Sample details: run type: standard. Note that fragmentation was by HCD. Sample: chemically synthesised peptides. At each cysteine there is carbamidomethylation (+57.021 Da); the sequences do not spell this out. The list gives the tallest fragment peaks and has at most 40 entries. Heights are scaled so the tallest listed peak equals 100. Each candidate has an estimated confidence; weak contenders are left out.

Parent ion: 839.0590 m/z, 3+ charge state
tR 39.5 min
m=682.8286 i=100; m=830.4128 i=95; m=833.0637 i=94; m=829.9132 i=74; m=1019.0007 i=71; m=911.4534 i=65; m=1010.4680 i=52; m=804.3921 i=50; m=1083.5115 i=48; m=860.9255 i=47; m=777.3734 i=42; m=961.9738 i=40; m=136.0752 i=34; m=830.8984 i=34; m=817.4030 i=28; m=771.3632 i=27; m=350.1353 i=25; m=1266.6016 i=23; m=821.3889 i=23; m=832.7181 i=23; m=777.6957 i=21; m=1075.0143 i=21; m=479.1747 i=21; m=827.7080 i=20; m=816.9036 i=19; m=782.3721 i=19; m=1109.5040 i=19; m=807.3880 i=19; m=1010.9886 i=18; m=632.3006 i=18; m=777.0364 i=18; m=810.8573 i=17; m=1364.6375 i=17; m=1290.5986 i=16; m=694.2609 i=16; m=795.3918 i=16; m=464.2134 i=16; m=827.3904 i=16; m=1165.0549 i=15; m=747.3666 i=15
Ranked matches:
- DAYENTTIDNLCSIKLDNSNSK	strong
Modifications: only the fixed ones
Cleavages seen: 8 of 21
Labelled peaks:
m=682.8286 i=100 none; m=830.4128 i=95 none; m=833.0637 i=94 p-H2O³⁺; m=829.9132 i=74 none; m=1019.0007 i=71 y18²⁺; m=911.4534 i=65 y16²⁺; m=1010.4680 i=52 y18-NH3²⁺; m=804.3921 i=50 y14²⁺; m=1083.5115 i=48 y19²⁺; m=860.9255 i=47 y15²⁺; m=777.3734 i=42 y7; m=961.9738 i=40 y17²⁺; m=136.0752 i=34 Imm-Y; m=830.8984 i=34 none; m=817.4030 i=28 none; m=771.3632 i=27 none; m=350.1353 i=25 b3; m=1266.6016 i=23 none; m=821.3889 i=23 none; m=832.7181 i=23 none; m=777.6957 i=21 none; m=1075.0143 i=21 y19-NH3²⁺; m=479.1747 i=21 b4; m=827.7080 i=20 none; m=816.9036 i=19 none; m=782.3721 i=19 none; m=1109.5040 i=19 none; m=807.3880 i=19 none; m=1010.9886 i=18 none; m=632.3006 i=18 none; m=777.0364 i=18 y20³⁺; m=810.8573 i=17 none; m=1364.6375 i=17 none; m=1290.5986 i=16 none; m=694.2609 i=16 b6; m=795.3918 i=16 y14-H2O²⁺; m=464.2134 i=16 none; m=827.3904 i=16 none; m=1165.0549 i=15 y20²⁺; m=747.3666 i=15 none